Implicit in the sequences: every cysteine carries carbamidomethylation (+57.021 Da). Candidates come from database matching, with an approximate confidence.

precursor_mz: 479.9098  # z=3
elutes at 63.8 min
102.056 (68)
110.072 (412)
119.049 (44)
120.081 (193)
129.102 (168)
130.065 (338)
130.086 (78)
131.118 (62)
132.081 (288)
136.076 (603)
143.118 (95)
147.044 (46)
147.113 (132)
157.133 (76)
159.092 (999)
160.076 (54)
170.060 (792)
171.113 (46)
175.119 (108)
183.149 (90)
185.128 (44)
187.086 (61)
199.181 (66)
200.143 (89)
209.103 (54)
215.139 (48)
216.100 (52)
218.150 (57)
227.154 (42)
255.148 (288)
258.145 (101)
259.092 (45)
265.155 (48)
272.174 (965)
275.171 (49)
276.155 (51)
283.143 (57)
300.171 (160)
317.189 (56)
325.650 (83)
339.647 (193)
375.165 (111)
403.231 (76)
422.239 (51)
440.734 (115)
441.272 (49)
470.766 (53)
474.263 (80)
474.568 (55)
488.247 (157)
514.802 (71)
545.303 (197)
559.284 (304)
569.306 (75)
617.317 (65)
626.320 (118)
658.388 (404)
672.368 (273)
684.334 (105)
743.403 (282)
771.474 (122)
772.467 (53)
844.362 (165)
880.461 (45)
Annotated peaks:
ion	m/z
y_1	175.119
y_2	272.174
y_4	488.247
y_5	559.284
y_6	672.368
y_7	743.403
y_8	880.461
y_8²⁺	440.734
y_11²⁺	626.320
y_2-NH3	255.148
y_11-H2O²⁺	617.317
imm E	102.056
imm H	110.072
imm W	159.092
Sequence: WEELHALASEPR
Match confidence: confident, 99%
Modified residues: none
Chemical formula: C64H96N18O20
Precursor mass error: +1.9 ppm
Share of listed intensity explained: 41%
Bonds covered: 8 of 11
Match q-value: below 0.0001
Source protein: von Willebrand factor A domain-containing protein 2 (VWA2, Q5GFL6)
Location: 190-201
Measured neutral mass: 1436.708 Da

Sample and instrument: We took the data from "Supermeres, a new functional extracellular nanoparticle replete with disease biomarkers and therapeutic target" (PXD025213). The sample is from Homo sapiens. Protease used: trypsin. The instrument was Q Exactive Plus, and the fragmentation method was HCD.